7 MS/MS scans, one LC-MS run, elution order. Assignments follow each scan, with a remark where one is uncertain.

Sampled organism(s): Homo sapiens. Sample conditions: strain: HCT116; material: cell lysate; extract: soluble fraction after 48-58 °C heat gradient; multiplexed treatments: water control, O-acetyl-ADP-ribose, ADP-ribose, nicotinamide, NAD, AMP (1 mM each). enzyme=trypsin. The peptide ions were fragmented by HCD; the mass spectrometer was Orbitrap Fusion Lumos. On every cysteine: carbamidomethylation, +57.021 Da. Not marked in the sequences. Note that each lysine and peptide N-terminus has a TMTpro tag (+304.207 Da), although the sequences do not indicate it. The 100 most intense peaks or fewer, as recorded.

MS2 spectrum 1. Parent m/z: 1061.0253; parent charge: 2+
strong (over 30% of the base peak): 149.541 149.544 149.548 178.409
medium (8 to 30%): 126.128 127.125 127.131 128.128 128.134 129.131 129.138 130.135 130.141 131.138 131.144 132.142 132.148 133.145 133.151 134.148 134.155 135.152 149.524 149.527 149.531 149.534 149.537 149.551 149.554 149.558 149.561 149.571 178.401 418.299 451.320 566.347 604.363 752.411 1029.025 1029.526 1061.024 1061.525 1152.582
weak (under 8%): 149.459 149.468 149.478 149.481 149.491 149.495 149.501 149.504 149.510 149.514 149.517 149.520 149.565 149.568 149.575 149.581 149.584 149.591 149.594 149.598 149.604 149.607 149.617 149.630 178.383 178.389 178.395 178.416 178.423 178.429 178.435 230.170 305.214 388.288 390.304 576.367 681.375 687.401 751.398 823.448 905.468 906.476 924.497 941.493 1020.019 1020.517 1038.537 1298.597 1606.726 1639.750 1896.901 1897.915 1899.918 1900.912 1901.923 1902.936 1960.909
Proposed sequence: LGEM[+15.9949]W[+31.9898]NNTAADDK (0.40)
What each peak is: 126.128 (reporter) | 127.125 (reporter) | 127.131 (reporter) | 128.128 (reporter) | 128.134 (reporter) | 129.131 (reporter) | 129.138 (reporter) | 130.135 (reporter) | 130.141 (reporter) | 131.138 (reporter) | 131.144 (reporter) | 132.142 (reporter) | 132.148 (reporter) | 133.145 (reporter) | 133.151 (reporter) | 134.148 (reporter) | 134.155 (reporter) | 135.152 (reporter) | 305.214 (whole tag) | 390.304 (a1) | 418.299 (b1) | 451.320 (y1) | 566.347 (y2) | 576.367 (a3) | 604.363 (b3) | 681.375 (y3) | 687.401 (b4-CH4SO) | 751.398 (b4) | 752.411 (y4) | 823.448 (y5) | 905.468 (b5-CH4SO) | 906.476 (b5-CH4SO iso1) | 924.497 (y6) | 1029.025 (p-CH4SO(2+)) | 1029.526 (p-CH4SO(2+) iso1) | 1038.537 (y7) | 1061.024 (p(2+)) | 1061.525 (p(2+) iso1) | 1152.582 (y8) | 1298.597 (b8) | 1606.726 (b12-CH4SO) | 1639.750 (y12-CH4SO)

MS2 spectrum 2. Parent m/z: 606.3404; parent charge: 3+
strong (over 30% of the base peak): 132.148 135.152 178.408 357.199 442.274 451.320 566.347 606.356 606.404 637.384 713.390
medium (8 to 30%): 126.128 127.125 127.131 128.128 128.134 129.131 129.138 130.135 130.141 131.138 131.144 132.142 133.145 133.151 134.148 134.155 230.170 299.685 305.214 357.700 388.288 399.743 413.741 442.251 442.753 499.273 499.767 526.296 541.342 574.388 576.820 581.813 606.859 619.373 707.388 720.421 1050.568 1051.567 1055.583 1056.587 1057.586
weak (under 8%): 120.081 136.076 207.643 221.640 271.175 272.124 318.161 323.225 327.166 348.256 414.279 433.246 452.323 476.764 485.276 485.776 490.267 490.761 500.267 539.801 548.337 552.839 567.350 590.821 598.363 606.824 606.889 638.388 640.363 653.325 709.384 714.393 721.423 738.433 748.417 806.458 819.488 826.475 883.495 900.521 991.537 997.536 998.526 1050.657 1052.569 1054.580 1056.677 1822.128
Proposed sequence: no confident match

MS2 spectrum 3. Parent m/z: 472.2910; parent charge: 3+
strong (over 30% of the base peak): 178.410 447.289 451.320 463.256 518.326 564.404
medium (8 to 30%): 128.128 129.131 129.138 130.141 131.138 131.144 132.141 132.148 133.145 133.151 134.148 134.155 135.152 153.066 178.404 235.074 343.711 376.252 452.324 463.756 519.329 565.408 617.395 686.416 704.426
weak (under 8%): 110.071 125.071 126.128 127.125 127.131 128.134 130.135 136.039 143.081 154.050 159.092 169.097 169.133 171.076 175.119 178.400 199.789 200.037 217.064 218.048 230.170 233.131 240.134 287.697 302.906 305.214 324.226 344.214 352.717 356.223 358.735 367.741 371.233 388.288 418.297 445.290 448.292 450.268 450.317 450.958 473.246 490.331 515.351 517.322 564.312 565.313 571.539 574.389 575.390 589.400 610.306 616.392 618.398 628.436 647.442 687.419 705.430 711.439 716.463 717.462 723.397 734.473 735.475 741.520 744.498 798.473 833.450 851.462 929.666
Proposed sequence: AAAVSM[+15.9949]LK (0.99)
Modifications: oxidation on M6; Calculated mass: 1413.8511 Da; Error: +0.1 ppm; Share of listed intensity explained: 65%; Protein: Proteasome subunit alpha type-4 (PSMA4, P25789); Cleavage: one end was not made by the enzyme
What each peak is: 126.128 (reporter) | 127.125 (reporter) | 127.131 (reporter) | 128.128 (reporter) | 128.134 (reporter) | 129.131 (reporter) | 129.138 (reporter) | 130.135 (reporter) | 130.141 (reporter) | 131.138 (reporter) | 131.144 (reporter) | 132.141 (reporter) | 132.148 (reporter) | 133.145 (reporter) | 133.151 (reporter) | 134.148 (reporter) | 134.155 (reporter) | 135.152 (reporter) | 143.081 (internal AA) | 217.064 (internal SM[+15.9949]-H2O) | 235.074 (internal SM[+15.9949]) | 305.214 (whole tag) | 324.226 (y3-CH4SO(2+)) | 356.223 (y3(2+)) | 376.252 (b1) | 447.289 (b2) | 448.292 (b2 iso1) | 450.958 (p-CH4SO(3+)) | 451.320 (y1) | 452.324 (y1 iso1) | 490.331 (a3) | 518.326 (b3) | 519.329 (b3 iso1) | 564.404 (y2) | 565.408 (y2 iso1) | 589.400 (a4) | 617.395 (b4) | 618.398 (b4 iso1) | 647.442 (y3-CH4SO) | 686.416 (b5-H2O) | 687.419 (b5-H2O iso1) | 704.426 (b5) | 705.430 (b5 iso1) | 711.439 (y3) | 734.473 (y4-CH4SO) | 735.475 (y4-CH4SO iso1) | 798.473 (y4) | 833.450 (b6-H2O) | 851.462 (b6)

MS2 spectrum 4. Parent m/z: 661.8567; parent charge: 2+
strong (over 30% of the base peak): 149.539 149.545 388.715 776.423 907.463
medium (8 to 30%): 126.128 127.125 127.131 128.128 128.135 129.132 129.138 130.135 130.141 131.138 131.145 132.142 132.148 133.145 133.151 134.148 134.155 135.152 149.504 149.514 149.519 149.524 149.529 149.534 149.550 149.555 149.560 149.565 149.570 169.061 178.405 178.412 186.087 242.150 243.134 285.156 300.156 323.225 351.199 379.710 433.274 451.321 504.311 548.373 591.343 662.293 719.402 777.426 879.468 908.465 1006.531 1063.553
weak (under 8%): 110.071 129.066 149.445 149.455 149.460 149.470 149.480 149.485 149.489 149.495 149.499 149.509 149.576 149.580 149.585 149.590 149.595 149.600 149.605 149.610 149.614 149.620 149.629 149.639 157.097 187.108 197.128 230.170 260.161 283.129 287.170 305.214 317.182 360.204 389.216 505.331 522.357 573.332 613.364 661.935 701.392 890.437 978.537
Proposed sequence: QASQGMVGQL (0.99)
Modifications: only the fixed ones; Calculated mass: 1321.6985 Da; Error: +0.3 ppm; Share of listed intensity explained: 51%; Protein: RuvB-like 2 (RUVBL2, Q9Y230); Cleavage: one end was not made by the enzyme
What each peak is: 126.128 (reporter) | 127.125 (reporter) | 127.131 (reporter) | 128.128 (reporter) | 128.135 (reporter) | 129.132 (reporter) | 129.138 (reporter) | 130.135 (reporter) | 130.141 (reporter) | 131.138 (reporter) | 131.145 (reporter) | 132.142 (reporter) | 132.148 (reporter) | 133.145 (reporter) | 133.151 (reporter) | 134.148 (reporter) | 134.155 (reporter) | 135.152 (reporter) | 242.150 (y2-H2O) | 243.134 (y2-NH3) | 260.161 (y2) | 285.156 (internal VGQ) | 300.156 (y3-NH3) | 305.214 (whole tag) | 317.182 (y3) | 433.274 (b1) | 504.311 (b2) | 573.332 (b3-H2O) | 591.343 (b3) | 701.392 (b4-H2O) | 719.402 (b4) | 776.423 (b5) | 777.426 (b5 iso1) | 879.468 (a6) | 890.437 (y9) | 907.463 (b6) | 908.465 (b6 iso1) | 978.537 (a7) | 1006.531 (b7) | 1063.553 (b8)

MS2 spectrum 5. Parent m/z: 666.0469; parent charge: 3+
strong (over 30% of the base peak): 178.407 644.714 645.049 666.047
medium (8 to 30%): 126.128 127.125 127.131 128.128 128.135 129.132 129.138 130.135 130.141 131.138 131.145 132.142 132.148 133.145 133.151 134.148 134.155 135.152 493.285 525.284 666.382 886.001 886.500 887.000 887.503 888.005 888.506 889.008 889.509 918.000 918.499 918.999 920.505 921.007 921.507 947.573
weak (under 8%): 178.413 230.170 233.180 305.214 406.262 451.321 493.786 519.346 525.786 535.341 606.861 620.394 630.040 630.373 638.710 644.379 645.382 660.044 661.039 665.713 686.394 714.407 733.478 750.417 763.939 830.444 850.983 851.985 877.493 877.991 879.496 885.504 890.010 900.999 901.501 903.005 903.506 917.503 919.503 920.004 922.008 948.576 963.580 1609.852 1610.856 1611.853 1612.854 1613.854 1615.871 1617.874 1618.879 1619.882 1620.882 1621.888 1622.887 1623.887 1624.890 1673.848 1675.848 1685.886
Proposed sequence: TLTIVDTGIGM[+15.9949]TK and a sodium ion in place of a proton (+21.982 Da), position not fixed by the fragments (0.20); or TLTLVDTGIGM[+15.9949]TK + a sodium ion in place of a proton (+21.982 Da) (site open) (0.20)
The I/L forms fit the peaks equally well.
What each peak is under the best match: 126.128 (reporter) | 127.125 (reporter) | 127.131 (reporter) | 128.128 (reporter) | 128.135 (reporter) | 129.132 (reporter) | 129.138 (reporter) | 130.135 (reporter) | 130.141 (reporter) | 131.138 (reporter) | 131.145 (reporter) | 132.142 (reporter) | 132.148 (reporter) | 133.145 (reporter) | 133.151 (reporter) | 134.148 (reporter) | 134.155 (reporter) | 135.152 (reporter) | 305.214 (whole tag) | 406.262 (b1) | 451.321 (y1) | 519.346 (b2) | 535.341 (y2-NH3) | 620.394 (b3) | 644.714 (p-CH4SO(3+)) | 645.049 (p-CH4SO(3+) iso1) | 645.382 (p-CH4SO(3+) iso2) | 660.044 (p-H2O(3+)) | 666.047 (p(3+)) | 666.382 (p(3+) iso1) | 733.478 (b4) | 963.580 (y7-CH4SO)

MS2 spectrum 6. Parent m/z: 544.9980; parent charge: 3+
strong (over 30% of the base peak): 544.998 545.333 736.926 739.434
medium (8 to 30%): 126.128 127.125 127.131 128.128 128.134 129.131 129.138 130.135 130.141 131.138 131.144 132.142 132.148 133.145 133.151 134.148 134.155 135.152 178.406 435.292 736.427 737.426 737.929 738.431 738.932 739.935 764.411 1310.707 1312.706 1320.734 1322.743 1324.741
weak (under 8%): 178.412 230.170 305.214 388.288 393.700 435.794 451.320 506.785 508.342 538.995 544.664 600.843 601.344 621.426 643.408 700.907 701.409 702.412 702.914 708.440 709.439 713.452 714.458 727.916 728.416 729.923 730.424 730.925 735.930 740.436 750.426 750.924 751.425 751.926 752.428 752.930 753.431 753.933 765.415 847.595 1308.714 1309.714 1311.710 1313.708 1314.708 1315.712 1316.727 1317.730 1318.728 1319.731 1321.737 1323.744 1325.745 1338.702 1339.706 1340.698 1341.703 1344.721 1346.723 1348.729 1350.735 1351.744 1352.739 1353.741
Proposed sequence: unknown

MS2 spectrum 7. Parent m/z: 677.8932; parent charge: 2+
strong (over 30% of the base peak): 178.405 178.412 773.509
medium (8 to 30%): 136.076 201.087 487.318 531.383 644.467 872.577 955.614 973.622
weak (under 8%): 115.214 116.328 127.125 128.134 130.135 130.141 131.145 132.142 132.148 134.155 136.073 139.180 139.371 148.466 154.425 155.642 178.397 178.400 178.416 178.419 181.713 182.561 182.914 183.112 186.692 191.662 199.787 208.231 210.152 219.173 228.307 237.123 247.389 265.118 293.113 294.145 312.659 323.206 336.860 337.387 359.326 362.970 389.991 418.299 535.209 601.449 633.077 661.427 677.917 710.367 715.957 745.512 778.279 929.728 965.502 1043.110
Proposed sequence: LLLEVTYEA (0.98)
Modifications: only the fixed ones; Calculated mass: 1353.7716 Da; Error: +0.2 ppm; Share of listed intensity explained: 40%; Protein: Fatty acid synthase (FASN, P49327); Cleavage: one end was not made by the enzyme
What each peak is: 127.125 (reporter) | 128.134 (reporter) | 130.135 (reporter) | 130.141 (reporter) | 131.145 (reporter) | 132.142 (reporter) | 132.148 (reporter) | 134.155 (reporter) | 136.076 (imm Y) | 201.087 (y2-H2O) | 418.299 (b1) | 531.383 (b2) | 644.467 (b3) | 745.512 (a4) | 773.509 (b4) | 872.577 (b5) | 955.614 (b6-H2O) | 973.622 (b6)